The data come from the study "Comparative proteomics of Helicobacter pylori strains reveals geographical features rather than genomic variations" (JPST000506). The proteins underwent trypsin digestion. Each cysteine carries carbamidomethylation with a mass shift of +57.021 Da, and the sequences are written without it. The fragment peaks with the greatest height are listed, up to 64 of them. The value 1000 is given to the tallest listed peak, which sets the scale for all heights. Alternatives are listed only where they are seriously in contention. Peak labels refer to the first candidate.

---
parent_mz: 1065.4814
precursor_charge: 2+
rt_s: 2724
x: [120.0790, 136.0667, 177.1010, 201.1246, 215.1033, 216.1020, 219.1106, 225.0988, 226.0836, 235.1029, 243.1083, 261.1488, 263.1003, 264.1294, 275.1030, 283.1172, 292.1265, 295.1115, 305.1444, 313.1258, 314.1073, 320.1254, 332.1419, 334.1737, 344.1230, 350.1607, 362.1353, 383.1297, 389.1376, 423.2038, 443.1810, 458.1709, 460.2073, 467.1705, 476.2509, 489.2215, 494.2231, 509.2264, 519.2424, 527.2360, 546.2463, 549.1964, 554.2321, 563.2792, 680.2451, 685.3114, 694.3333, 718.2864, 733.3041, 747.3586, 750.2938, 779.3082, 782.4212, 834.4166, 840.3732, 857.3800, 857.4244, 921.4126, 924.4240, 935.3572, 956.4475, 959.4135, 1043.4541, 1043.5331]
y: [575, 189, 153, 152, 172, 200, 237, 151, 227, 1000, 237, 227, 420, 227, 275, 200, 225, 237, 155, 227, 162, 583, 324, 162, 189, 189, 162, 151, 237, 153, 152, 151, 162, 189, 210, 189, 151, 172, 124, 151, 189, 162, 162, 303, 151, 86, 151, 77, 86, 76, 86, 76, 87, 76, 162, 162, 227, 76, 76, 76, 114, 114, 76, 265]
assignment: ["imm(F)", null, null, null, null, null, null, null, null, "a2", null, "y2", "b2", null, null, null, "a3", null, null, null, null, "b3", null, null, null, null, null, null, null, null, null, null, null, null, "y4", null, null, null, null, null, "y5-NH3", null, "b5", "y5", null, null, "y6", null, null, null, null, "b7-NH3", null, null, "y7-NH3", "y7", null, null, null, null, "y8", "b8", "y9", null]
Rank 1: DFGFSNQYQSVYMSSQNK
Match probability: 99%
Alternatives: none
PTMs: none; Mass error: +15.1 ppm; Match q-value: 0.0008; Neutral mass: 2128.948 Da; Residues the ladder does not order: D1-F2, F4-S5, N6-Y8, S15-Q16, N17-K18